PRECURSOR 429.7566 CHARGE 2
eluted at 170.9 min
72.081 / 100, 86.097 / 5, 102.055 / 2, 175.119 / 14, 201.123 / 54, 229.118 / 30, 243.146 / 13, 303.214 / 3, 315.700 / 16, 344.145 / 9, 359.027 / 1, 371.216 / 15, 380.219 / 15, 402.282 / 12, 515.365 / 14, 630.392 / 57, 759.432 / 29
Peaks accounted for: y2 +RK at 303.214, y3 +V at 402.282, y4 +L at 515.365, y5 +D at 630.392, y5^2 at 315.700, b2 +DI at 229.118, b3 +D at 344.145, a2 at 201.123, imm(V) at 72.081, imm(L/I) at 86.097
Plausible peptides:
1. DIDLVRK: 0.95
Modifications: none | Elemental formula: C37H67N11O12 | Calculated monoisotopic mass: 857.4971 Da | Matched intensity: 77% | Cleavages seen: 4 of 6

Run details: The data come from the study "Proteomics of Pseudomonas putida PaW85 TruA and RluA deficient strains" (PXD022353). The sample was taken from Pseudomonas putida KT2440. Recorded for this sample: strain: PaW85 (KT2440 isogenic); material: whole cells; genotype: rluA deletion; medium: M9 glucose + casamino acids; time: mid-log phase. Digest: trypsin. Acquisition instrument: LTQ Orbitrap XL.